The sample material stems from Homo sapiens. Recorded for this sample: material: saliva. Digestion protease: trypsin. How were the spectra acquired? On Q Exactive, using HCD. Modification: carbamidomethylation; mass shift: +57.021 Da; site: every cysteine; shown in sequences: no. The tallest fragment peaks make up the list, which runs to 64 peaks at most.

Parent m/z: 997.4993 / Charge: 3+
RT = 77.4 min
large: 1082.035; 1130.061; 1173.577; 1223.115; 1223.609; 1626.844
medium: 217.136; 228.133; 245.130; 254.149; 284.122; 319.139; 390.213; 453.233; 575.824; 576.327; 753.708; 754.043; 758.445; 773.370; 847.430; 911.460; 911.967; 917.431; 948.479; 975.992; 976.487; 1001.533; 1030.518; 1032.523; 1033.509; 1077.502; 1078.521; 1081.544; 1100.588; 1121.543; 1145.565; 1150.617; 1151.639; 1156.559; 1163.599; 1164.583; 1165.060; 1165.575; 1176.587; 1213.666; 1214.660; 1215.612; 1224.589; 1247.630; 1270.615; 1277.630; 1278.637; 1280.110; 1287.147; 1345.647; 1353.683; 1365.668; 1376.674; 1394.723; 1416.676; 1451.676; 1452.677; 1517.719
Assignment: GFGGVQVSPPNENVAIHNPFRPWWER 0.90
Modifications: none
Monoisotopic mass: 2989.4736 Da
Mass error: +0.8 ppm
Intensity explained: 46%
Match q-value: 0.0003
Measured neutral mass: 2989.476 Da
Ion assignments: b4 319.139, y5 773.370, y14(2+) 911.460, y14(2+)+i 911.967, y15(2+) 975.992, y15(2+)+i 976.487, y17(2+) 1081.544, y18-NH3(2+) 1121.543, y18(2+) 1130.061, y8-NH3 1156.559, y19-H2O(2+) 1164.583, y19-NH3(2+) 1165.060, y8 1173.577, y20(2+) 1223.115, y20(2+)+i 1223.609, y9-NH3 1270.615, y21-NH3(2+) 1278.637, y21(2+) 1287.147, b14-NH3 1365.668